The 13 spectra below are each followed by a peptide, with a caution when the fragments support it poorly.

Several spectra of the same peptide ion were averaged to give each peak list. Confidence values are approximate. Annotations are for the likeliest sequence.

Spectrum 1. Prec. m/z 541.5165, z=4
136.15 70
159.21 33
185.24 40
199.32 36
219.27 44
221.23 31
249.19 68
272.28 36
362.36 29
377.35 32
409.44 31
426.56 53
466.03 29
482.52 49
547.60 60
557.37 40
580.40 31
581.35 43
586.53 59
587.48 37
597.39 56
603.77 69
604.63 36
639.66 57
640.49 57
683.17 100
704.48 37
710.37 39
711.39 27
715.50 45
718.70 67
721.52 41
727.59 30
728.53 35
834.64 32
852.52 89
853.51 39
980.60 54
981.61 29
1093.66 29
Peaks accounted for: y_4 (586.53), y_5 (715.50), y_6 (852.52), y_7 (980.60), y_8 (1093.66), y_8(2+) (547.60), y_9(2+) (603.77), y_10(2+) (639.66), y_11(2+) (683.17), y_12(2+) (718.70), b_3 (377.35), b_5 (597.39), b_6-18 (710.37), immonium Y (136.15), immonium W (159.21), y_6 isotope (853.51), y_7 isotope (981.61)
Top hit: FN(deam)NYGMASALIQHEWRPK 0.60; else FNN(deam)YGMASALIQHEWRPK 0.40
The peaks do not settle the modification site.

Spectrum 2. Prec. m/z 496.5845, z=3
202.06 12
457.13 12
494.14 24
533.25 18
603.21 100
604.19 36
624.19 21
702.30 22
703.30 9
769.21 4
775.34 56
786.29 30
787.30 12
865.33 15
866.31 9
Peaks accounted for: y_5 (603.21), y_6 (702.30), y_7 (865.33), b_5 (494.14), b_7 (786.29), b_7-17 (769.21), y_5 isotope (604.19), y_6 isotope (703.30), b_7 isotope (787.30), y_7 isotope (866.31)
Top hit: HSAVVEYVFSGHR 0.90
Bonds covered: 4 of 12

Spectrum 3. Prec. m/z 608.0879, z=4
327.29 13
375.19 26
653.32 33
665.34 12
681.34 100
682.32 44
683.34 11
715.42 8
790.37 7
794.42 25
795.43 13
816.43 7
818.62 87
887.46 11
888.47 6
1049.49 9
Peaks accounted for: y_3 (375.19), y_6 (715.42), y_7 (816.43), y_8 (887.46), y_16(2+) (818.62), b_6 (681.34), b_7 (794.42), b_10 (1049.49), b_6 isotope (682.32), b_7 isotope (795.43), y_8 isotope (888.47)
Top hit: GRPALWIPGTDHAGIATQLVVEK 0.90
Bonds covered: 7 of 22

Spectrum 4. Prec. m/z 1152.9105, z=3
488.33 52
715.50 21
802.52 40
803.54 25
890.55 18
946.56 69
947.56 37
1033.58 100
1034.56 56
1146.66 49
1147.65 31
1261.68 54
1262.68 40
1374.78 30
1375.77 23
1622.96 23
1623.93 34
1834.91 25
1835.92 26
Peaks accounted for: y_4 (488.33), y_6 (715.50), y_9 (946.56), y_10 (1033.58), y_11 (1146.66), y_12 (1261.68), y_13 (1374.78), y_17 (1834.91), b_16 (1622.96), y_7 or b_8 (802.52), y_9 isotope (947.56), y_10 isotope (1034.56), y_11 isotope (1147.65), y_12 isotope (1262.68), y_13 isotope (1375.77), y_17 isotope (1835.92)
Top hit: IFN(deam)GSGKPIDN(deam)GPPILPEAYLDISGSSINPSER 0.85
Bonds covered: 8 of 32

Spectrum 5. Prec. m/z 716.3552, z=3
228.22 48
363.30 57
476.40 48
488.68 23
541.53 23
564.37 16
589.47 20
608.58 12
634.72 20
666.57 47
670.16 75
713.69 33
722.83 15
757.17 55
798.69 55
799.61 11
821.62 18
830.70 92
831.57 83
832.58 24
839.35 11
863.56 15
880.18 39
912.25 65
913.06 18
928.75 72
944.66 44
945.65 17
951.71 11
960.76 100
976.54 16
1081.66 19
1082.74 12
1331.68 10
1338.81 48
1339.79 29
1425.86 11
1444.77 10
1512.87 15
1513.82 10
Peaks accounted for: y_3 (363.30), y_4 (476.40), y_5 (589.47), y_7 (831.57), y_8 (944.66), y_9 (1081.66), y_9(2+) (541.53), y_11 (1338.81), y_11(2+) (670.16), y_12 (1425.86), y_12(2+) (713.69), y_13 (1512.87), y_13(2+) (757.17), y_14(2+) (830.70), y_15(2+) (912.25), y_15(3+) (608.58), y_16(2+) (960.76), b_2 (228.22), y_14-18(2+) (821.62), y_16-18(2+) (951.71), y_7 isotope (832.58), y_8 isotope (945.65), y_9 isotope (1082.74), y_11 isotope (1339.79), y_13 isotope (1513.82)
Top hit: INPYM(ox)SSPC(cam)HIELILSEK 0.99
Bonds covered: 12 of 17
Source protein: Large ribosomal subunit protein uL22 (RPL17, O48557)

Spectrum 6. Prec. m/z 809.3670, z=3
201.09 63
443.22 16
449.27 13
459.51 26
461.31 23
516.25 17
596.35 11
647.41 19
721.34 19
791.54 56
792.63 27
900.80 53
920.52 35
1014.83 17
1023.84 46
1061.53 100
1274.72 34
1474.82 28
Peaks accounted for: y_9 (1061.53), y_11 (1274.72), y_13 (1474.82), y_18(2+) (1023.84), y_6-17 (647.41), y_16-18(2+) (900.80), y_18-18(2+) (1014.83)
Top hit: GC(cam)YIDQSQSLNVHMEQANFGK 0.60

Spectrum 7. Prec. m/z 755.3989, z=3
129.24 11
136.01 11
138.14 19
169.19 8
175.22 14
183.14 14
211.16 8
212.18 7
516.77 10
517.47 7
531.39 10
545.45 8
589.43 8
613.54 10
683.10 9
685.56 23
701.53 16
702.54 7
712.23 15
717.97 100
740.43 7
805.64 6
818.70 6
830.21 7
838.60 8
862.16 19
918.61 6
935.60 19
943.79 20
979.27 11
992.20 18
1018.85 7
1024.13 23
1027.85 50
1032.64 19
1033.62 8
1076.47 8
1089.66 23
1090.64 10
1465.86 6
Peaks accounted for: y_1 (175.22), y_4 (531.39), y_6 (701.53), y_7 (838.60), y_8 (935.60), y_9 (1032.64), y_9(2+) (516.77), y_10 (1089.66), y_10(2+) (545.45), y_12(2+) (683.10), y_13 (1465.86), y_14(2+) (818.70), y_15(2+) (862.16), y_16(2+) (943.79), y_17(2+) (979.27), y_18(2+) (1027.85), y_18(3+) (685.56), y_19(2+) (1076.47), y_19(3+) (717.97), b_2 (211.16), y_8-17 (918.61), y_18-18(2+) (1018.85), a_2 (183.14), immonium Y (136.01), y_6 isotope (702.54), y_9 isotope (1033.62), y_10 isotope (1090.64)
Top hit: IPPAYSK(ac)TFQGPPHGIQVER 0.99
Bonds covered: 15 of 19
Source protein: Ribulose bisphosphate carboxylase large chain (rbcL, P00874)

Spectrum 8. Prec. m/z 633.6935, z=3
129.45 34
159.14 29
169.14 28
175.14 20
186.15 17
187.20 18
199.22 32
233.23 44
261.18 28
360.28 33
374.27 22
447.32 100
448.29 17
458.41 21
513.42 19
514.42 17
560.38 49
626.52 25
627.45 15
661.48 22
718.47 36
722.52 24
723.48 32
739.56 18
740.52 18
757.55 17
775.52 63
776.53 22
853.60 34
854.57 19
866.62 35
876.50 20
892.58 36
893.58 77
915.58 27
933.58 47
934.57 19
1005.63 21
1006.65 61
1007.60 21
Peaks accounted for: y_1 (175.14), y_4 (360.28), y_5 (447.32), y_6 (560.38), y_7 (661.48), y_8 (718.47), y_9 (775.52), y_10 (876.50), y_11 (933.58), b_2 (186.15), b_5 (513.42), b_6 (626.52), b_7 (739.56), b_9 (853.60), y_9-18 (757.55), y_11-18 (915.58), y_11-18(2+) (458.41), b_2-17 (169.14), b_7-17 (722.52), y_5 isotope (448.29), y_9 isotope (776.53), b_9 isotope (854.57), y_11 isotope (934.57)
Top hit: GKVDILIGGIGTGGTISGAGR 0.99
Bonds covered: 14 of 20

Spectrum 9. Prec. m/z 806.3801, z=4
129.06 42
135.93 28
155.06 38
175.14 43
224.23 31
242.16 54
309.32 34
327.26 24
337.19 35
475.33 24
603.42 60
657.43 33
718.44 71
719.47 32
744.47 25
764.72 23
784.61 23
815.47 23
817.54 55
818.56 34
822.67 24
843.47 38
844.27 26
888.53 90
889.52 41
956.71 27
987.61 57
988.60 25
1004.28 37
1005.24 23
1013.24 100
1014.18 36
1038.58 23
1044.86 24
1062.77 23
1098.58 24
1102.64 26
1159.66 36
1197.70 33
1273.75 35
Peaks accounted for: y_1 (175.14), y_3 (475.33), y_4 (603.42), y_5 (718.44), y_6 (817.54), y_7 (888.53), y_8 (987.61), y_9 (1102.64), y_10 (1159.66), b_2 (155.06), b_3 (242.16), b_10 (1098.58), b_11 (1197.70), b_3-18 (224.23), a_4 (327.26), y_5 isotope (719.47), y_6 isotope (818.56), y_7 isotope (889.52), y_8 isotope (988.60)
Top hit: GPSIWDSFAHVPGNIAGNQN(deam)GDVAVDQYHR 0.45; else GPSIWDSFAHVPGN(deam)IAGNQNGDVAVDQYHR 0.20; else GPSIWDSFAHVPGNIAGN(deam)QNGDVAVDQYHR 0.20; else GPSIWDSFAHVPGNIAGNQ(deam)NGDVAVDQYHR 0.15
The peaks do not settle the modification site.

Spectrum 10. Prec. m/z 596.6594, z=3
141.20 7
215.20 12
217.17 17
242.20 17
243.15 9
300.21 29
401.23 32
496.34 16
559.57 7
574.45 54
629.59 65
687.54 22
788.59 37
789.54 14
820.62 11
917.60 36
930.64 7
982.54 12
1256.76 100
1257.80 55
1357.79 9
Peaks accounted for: y_5 (574.45), y_6 (687.54), y_7 (788.59), y_8 (917.60), y_11 (1256.76), y_12 (1357.79), b_9-18 (982.54), y_7 isotope (789.54), y_11 isotope (1257.80)
Top hit: IDTTTPIEETIGELKK 0.90
Bonds covered: 6 of 15

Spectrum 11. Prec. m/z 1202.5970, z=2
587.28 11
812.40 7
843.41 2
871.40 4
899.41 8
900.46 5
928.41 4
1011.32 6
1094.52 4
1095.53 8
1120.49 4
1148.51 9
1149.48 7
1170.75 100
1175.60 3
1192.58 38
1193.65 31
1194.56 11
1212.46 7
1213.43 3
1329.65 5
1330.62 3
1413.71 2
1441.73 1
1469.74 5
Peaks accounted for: y_6 (812.40), y_7 (899.41), y_9 (1095.53), y_10 (1192.58), y_11 (1329.65), b_8 (871.40), b_9 (928.41), b_11 (1212.46), y_10-17 (1175.60), a_8 (843.41), y_4 or b_6-18 (587.28), b_11 isotope (1213.43), y_11 isotope (1330.62)
Top hit: FTAATLEHGM(ox)HPPVSPKPEWR 0.90
Bonds covered: 7 of 20
Source protein: Phosphoenolpyruvate carboxylase 1 (PEP1, P04711)

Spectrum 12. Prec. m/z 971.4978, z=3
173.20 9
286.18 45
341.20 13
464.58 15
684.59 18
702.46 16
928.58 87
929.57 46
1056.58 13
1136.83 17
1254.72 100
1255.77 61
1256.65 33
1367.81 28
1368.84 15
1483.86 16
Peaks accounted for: y_5 (702.46), y_7 (928.58), y_7(2+) (464.58), y_8 (1056.58), y_10 (1254.72), y_11 (1367.81), y_11(2+) (684.59), y_19(2+) (1136.83), b_3 (286.18), y_7 isotope (929.57), y_10 isotope (1255.77), y_11 isotope (1368.84)
Top hit: GIDVQQVSLVIN(deam)YDLPTQPENYLHR 0.45; else GIDVQQVSLVINYDLPTQ(deam)PENYLHR 0.20; else GIDVQQ(deam)VSLVINYDLPTQPENYLHR 0.10; else GIDVQ(deam)QVSLVINYDLPTQPENYLHR 0.10
The peaks do not settle the modification site.
Source protein: Eukaryotic initiation factor 4A (Q41741)

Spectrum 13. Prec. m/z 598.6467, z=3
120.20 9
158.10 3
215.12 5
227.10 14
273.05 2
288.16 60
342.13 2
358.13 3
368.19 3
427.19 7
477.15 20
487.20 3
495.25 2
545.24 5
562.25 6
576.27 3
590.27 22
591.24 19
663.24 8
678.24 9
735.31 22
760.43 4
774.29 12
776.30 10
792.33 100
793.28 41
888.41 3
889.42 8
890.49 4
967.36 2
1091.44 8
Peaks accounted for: y_2 (288.16), y_5 (591.24), y_6 (678.24), y_7 (735.31), y_7(2+) (368.19), y_8 (792.33), y_10 (1091.44), b_2 (227.10), b_4 (427.19), b_5 (590.27), b_7 (889.42), y_1-17 (158.10), y_8-18 (774.29), y_9-17 (888.41), a_5 (562.25), y_8 isotope (793.28), b_7 isotope (890.49)
Top hit: IIAEYIWIGGSGMDLR 0.99
Bonds covered: 10 of 15

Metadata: The origin of the sample is Zea mays. The technique used to fragment the peptides was HCD. Low-resolution MS/MS; allow 0.5 m/z on fragment masses.